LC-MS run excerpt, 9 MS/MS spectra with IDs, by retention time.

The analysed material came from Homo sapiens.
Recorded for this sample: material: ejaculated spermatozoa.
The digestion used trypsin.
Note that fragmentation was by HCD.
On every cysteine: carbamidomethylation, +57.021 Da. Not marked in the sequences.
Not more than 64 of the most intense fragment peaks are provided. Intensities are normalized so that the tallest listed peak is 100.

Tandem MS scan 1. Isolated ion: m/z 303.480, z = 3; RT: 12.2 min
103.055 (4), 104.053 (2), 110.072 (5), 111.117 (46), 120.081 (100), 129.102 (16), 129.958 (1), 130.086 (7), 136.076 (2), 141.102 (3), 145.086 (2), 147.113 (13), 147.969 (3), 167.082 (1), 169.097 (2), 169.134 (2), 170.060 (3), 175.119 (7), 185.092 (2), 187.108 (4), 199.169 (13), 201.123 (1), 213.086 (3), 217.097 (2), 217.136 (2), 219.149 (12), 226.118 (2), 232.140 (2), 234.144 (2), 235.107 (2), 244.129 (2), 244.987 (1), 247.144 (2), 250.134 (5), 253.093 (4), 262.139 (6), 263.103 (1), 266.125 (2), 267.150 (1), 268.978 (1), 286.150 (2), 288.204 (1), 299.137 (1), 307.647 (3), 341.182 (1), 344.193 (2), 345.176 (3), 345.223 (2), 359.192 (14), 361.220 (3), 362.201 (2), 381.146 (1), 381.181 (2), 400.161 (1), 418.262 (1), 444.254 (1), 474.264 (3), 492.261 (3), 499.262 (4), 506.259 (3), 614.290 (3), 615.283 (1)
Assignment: FFDHQSK (confident)
Peaks accounted for:
ion	m/z
Imm-H	110.072
Imm-F	120.081
y1-H2O	129.102
y1-NH3	130.086
y1	147.113
y2	234.144
int FD-CO	235.107
y4++	250.134
int DH	253.093
int FD	263.103
int HQ	266.125
a2	267.150
y5-NH3++	299.137
y5++	307.647
y3-H2O	344.193
y3-NH3	345.176
y3	362.201
y6++	381.181
int FDH	400.161
y4	499.262
y5	614.290

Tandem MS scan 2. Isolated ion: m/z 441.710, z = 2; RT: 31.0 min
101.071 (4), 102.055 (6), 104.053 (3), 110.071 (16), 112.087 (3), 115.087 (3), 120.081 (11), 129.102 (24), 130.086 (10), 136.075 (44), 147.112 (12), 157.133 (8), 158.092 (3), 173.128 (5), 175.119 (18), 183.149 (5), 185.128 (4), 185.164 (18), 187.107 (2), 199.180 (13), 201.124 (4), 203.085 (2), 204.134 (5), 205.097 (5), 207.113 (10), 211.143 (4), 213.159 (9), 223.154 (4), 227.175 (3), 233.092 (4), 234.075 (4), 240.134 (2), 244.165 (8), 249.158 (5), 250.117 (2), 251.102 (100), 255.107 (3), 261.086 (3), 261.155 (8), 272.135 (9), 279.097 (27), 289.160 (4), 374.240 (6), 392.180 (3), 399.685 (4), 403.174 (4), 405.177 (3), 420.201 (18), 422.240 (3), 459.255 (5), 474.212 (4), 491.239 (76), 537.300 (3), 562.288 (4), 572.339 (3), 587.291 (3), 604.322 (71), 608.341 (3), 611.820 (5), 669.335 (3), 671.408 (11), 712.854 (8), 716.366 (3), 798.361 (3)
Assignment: N[Deamidated]YIAMNR (confident)
Peaks accounted for:
ion	m/z
Imm-M	104.053
Imm-R-NH3	112.087
Imm-Y	136.075
int IA-CO	157.133
y1-NH3	158.092
y1	175.119
int IA	185.128
int AM	203.085
a2	251.102
b2-H2O	261.086
y2-NH3	272.135
b2	279.097
y2	289.160
b3	392.180
y3-NH3	403.174
y3	420.201
y4-NH3	474.212
y4	491.239
y5-NH3	587.291
y5	604.322

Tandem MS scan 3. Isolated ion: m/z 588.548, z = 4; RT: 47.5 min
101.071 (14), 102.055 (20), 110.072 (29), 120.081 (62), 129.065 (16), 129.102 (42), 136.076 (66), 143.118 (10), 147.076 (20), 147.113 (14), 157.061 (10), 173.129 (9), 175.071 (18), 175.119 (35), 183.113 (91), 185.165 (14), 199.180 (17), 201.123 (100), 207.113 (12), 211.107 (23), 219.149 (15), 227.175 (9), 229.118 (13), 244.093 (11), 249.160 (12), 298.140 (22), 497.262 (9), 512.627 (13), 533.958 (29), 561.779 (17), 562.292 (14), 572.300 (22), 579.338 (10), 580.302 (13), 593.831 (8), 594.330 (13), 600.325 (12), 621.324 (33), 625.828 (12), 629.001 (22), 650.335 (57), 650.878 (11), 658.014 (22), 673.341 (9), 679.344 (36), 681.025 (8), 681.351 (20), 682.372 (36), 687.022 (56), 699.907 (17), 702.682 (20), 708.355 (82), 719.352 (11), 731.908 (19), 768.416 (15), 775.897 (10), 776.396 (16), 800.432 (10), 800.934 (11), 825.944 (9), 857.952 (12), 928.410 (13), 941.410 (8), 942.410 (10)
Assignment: EVSSSFDHVIKETTREM[Oxidation]IAR (confident)
Peaks accounted for:
ion	m/z
a1	102.055
Imm-H	110.072
Imm-F	120.081
int SS-CO	147.076
int SS-H2O	157.061
int SS	175.071
y1	175.119
a2	201.123
b2-H2O	211.107
b2	229.118
b3-H2O	298.140
y8++	497.262
y13+++	533.958
y9++	561.779
y14+++	572.300
y10-CH4SO++	593.831
y15+++	621.324
y10++	625.828
y16+++	650.335
y17+++	679.344
y11++	682.372
y12-CH4SO++	699.907
b18+++	702.682
y18+++	708.355
y12++	731.908
y13++	800.432
y13++ isotope	800.934
y14-CH4SO++	825.944
y14++	857.952

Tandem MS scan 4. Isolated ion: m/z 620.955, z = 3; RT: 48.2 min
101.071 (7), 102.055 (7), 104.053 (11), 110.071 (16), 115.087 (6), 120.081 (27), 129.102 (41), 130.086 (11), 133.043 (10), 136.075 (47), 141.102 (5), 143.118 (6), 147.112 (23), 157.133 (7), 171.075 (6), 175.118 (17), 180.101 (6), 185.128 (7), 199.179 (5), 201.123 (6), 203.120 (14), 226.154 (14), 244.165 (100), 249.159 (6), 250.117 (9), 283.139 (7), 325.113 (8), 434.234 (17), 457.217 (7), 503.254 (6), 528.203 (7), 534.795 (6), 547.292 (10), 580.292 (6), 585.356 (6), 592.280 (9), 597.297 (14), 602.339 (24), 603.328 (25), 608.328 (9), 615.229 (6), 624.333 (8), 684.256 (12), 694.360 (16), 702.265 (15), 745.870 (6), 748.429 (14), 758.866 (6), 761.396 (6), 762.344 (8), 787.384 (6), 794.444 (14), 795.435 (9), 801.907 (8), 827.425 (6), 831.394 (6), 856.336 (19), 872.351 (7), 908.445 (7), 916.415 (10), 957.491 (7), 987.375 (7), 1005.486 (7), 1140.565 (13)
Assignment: MVCHSSPGPCYLLDPK (confident)
Peaks accounted for:
ion	m/z
Imm-M	104.053
Imm-H	110.071
y1-H2O	129.102
y1-NH3	130.086
Imm-C(cam)	133.043
Imm-Y	136.075
y1	147.112
y3++	180.101
a2	203.120
y2-H2O	226.154
y2	244.165
y8++	503.254
b4	528.203
y10++	580.292
y5	585.356
b5	615.229
b6-H2O	684.256
b6	702.265
y6	748.429
int PCYLLD	762.344
b8	856.336
y7	908.445
y8	1005.486

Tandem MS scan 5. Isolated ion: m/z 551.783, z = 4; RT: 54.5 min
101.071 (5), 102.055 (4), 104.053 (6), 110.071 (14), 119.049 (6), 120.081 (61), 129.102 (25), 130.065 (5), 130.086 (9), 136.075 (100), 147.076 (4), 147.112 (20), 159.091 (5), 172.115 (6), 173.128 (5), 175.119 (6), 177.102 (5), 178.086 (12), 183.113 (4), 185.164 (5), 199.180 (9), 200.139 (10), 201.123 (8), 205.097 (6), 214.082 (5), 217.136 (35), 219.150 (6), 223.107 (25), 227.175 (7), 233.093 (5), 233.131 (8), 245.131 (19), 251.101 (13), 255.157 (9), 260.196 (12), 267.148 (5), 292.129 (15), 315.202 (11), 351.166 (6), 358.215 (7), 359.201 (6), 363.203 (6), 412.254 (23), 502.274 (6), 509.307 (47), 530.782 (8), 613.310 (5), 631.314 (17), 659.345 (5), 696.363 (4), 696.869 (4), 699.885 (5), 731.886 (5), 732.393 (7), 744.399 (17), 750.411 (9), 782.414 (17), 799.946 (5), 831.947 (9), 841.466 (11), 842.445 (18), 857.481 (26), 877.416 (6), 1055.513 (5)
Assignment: YSSGFVTADM[Oxidation]IKEHLPPPAK (probable)
Peaks accounted for:
ion	m/z
Imm-E	102.055
Imm-M	104.053
Imm-H	110.071
Imm-F	120.081
y1-H2O	129.102
y1-NH3	130.086
Imm-Y	136.075
y1	147.112
int GF-CO	177.102
y2-H2O	200.139
y2-NH3	201.123
int GF	205.097
a2	223.107
b2-H2O	233.093
b2	251.101
y5++	255.157
int SGF	292.129
y3	315.202
int PPPA	363.203
y4	412.254
y5	509.307
y12++	696.363
y12++ isotope	696.869
y13-CH4SO++	699.885
y13++	731.886
y13++ isotope	732.393
y14-CH4SO++	750.411
y14++	782.414
y15-CH4SO++	799.946
y15++	831.947

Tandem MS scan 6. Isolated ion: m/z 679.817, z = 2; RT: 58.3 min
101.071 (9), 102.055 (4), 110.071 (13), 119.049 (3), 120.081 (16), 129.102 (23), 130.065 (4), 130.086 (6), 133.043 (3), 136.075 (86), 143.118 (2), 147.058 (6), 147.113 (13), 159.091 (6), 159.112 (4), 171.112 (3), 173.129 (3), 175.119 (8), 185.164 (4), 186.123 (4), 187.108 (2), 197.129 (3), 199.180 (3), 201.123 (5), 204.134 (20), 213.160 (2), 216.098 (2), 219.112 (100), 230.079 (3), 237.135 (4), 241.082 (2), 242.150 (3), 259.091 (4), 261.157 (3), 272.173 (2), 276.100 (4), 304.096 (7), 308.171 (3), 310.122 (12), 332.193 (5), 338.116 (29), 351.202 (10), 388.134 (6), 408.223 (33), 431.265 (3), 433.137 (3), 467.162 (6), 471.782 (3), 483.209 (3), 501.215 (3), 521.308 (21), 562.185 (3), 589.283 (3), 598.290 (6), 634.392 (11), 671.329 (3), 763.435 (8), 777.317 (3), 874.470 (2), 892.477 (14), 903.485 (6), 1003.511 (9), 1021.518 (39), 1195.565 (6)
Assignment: [Carbamyl]-YMEEEILGFGK (confident)
Peaks accounted for:
ion	m/z
Imm-E	102.055
Imm-F	120.081
y1-H2O	129.102
y1-NH3	130.086
Imm-Y	136.075
int LG-CO	143.118
y1	147.113
int LG	171.112
y2-H2O	186.123
y2-NH3	187.108
y2	204.134
int EE-H2O	241.082
int EE	259.091
y5++	261.157
a2	310.122
b2	338.116
y3	351.202
int EEE	388.134
y4	408.223
int ILGF	431.265
b3	467.162
int EEEI	501.215
y5	521.308
y6	634.392
y7	763.435
y8-H2O	874.470
y8	892.477
y9-H2O	1003.511
y9	1021.518

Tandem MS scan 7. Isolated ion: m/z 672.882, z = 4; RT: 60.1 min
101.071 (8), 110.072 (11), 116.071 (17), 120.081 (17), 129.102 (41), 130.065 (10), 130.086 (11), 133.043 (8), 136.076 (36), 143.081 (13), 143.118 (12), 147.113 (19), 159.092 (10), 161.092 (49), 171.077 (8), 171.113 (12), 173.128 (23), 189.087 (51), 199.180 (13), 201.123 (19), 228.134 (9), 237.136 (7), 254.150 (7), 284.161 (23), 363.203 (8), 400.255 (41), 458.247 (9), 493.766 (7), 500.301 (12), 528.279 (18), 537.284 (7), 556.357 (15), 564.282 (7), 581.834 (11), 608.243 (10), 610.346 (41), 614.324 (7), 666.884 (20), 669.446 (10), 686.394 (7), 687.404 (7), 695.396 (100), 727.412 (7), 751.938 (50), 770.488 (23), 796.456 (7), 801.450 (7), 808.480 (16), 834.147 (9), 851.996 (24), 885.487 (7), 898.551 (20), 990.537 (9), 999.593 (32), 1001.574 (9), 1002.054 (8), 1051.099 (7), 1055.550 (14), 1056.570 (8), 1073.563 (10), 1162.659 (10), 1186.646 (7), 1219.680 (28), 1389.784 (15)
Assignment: TSLSAKVNNASLIGLGYTQTLRPGVK (confident)
Peaks accounted for:
ion	m/z
Imm-Q	101.071
y1-H2O	129.102
y1-NH3	130.086
Imm-Y	136.076
int IG-CO	143.118
y1	147.113
a2	161.092
b2-H2O	171.077
int IG	171.113
int SL-CO	173.128
b2	189.087
int SL	201.123
int GLG	228.134
int PGV	254.150
b3-H2O	284.161
y4	400.255
b9++	458.247
b10++	493.766
y9++	500.301
b11-H2O++	528.279
b11++	537.284
y5	556.357
y10++	581.834
y11++	610.346
y12++	666.884
y6	669.446
y13-H2O++	686.394
b7	687.404
y13++	695.396
y14++	751.938
y7	770.488
y23+++	796.456
b8	801.450
y15++	808.480
y24+++	834.147
y16++	851.996
y8	898.551
y9	999.593
y20++	1051.099
b11-H2O	1055.550
b11	1073.563
y10	1162.659
b12	1186.646
y11	1219.680
y13	1389.784

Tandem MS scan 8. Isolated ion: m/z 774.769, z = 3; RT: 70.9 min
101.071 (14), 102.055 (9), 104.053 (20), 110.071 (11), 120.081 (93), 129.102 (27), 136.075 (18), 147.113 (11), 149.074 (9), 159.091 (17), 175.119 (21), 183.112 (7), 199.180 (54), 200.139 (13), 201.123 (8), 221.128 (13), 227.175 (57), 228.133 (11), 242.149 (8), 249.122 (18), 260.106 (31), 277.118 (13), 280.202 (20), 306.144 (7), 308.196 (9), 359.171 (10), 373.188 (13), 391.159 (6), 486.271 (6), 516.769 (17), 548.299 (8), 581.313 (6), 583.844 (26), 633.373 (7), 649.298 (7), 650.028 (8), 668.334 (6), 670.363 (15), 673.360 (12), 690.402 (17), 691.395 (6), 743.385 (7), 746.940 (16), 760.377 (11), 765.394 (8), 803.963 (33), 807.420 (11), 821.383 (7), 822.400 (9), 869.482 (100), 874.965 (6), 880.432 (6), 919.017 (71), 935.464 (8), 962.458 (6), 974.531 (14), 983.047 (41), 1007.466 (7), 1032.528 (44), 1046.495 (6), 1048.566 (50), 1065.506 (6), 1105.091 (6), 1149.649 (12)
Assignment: ILMQVMNLNVPMRPGILVQR (confident)
Peaks accounted for:
ion	m/z
Imm-Q	101.071
Imm-M	104.053
y1	175.119
a2	199.180
int QV-CO	200.139
b2	227.175
int QV	228.133
int MQ	260.106
int MQV	359.171
int LMQ	373.188
b4	486.271
y10++	583.844
y11++	633.373
y12++	690.402
y13++	746.940
y14++	803.963
y15++	869.482
y16++	919.017
y17-NH3++	974.531
y17++	983.047
y18++	1048.566
y10-NH3	1149.649

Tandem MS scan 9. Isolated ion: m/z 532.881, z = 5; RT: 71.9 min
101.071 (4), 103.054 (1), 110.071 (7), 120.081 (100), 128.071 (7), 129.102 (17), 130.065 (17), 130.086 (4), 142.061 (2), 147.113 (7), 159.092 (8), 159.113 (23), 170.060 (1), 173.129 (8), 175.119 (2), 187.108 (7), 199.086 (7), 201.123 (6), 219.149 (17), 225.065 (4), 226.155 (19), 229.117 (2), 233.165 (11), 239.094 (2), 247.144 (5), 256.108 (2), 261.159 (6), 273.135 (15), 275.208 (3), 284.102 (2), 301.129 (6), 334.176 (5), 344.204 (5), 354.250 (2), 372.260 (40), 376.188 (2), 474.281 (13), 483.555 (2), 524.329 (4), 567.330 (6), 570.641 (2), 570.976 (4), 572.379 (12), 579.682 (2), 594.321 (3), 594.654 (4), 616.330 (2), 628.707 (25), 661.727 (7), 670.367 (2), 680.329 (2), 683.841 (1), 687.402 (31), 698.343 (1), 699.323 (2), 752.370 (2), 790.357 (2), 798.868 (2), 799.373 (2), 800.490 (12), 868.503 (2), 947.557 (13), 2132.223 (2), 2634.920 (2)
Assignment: NWEEVHKEFQSLSVFIDSIPKK (probable)
Peaks accounted for:
ion	m/z
Imm-Q	101.071
Imm-H	110.071
Imm-F	120.081
y1-H2O	129.102
y1-NH3	130.086
y1	147.113
Imm-W	159.092
int SV-CO	159.113
int SL-CO	173.129
int SV	187.108
int SL	201.123
int VF-CO	219.149
int PK	226.155
int EV	229.117
int FI-CO	233.165
int VF	247.144
int FI	261.159
a2	273.135
y2	275.208
b2-NH3	284.102
b2	301.129
int SVF	334.176
y6++	344.204
y3-H2O	354.250
y3	372.260
int FID	376.188
y8++	474.281
y10++	567.330
y5	572.379
y6	687.402
b13-H2O++	798.868
b13-NH3++	799.373
y7	800.490
y8	947.557